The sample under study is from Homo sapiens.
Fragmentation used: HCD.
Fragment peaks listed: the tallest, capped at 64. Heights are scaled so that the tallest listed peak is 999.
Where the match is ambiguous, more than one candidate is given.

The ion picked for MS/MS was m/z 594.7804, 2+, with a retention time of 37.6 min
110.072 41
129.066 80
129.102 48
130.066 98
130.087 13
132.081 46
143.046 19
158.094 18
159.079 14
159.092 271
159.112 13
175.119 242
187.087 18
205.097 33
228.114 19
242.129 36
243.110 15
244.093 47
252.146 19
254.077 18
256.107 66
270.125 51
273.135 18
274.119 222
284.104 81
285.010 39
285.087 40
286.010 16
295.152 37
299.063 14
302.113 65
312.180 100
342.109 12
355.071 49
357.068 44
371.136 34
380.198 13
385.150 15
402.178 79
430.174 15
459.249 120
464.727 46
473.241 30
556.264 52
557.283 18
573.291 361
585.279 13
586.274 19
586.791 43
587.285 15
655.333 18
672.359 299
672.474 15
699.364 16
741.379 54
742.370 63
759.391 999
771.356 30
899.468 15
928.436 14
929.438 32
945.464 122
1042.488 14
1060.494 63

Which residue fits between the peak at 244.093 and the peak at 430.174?
The separation is 186.081, consistent with tryptophan (W) at residue mass 186.079.

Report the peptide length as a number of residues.
Residues: 10.

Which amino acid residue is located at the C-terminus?
R (arginine).

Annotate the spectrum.
  759.391 y6
  573.291 y4
  672.359 y5
  159.092 imm(W)
  175.119 y1
  274.119 WS internal
  945.464 y7
  459.249 y3
  312.180 y2
  129.066 b2
  402.178 a4
  256.107 WS-H2O internal
  302.113 N(deam)W internal
  742.370 y6-NH3
  1060.494 y8
  741.379 y6-H2O
  556.264 y4-NH3
  244.093 b3
  464.727 y7-NH3(2+)
  110.072 imm(H)
  295.152 y2-NH3
  473.241 y7(2+)
  586.274 prec-NH3(2+)
  158.094 y1-NH3
  655.333 y5-NH3
  430.174 b4
  1042.488 y8-H2O
  928.436 y7-NH3
  380.198 y6(2+)

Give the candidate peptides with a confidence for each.
GAN(deam)WSVNFHR
Assignment confidence: very high
Next best: none found

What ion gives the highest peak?
It is y6 at m/z 759.391: the last 6 residues (SVNFHR), charge 1+.

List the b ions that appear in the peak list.
b2, b3 and b4.

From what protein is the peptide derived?
Fizzy-related protein homolog (FZR1, Q9UM11), residues 54 to 63.

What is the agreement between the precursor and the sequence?
Compared with the calculated m/z (594.7809), the error amounts to -0.8 ppm.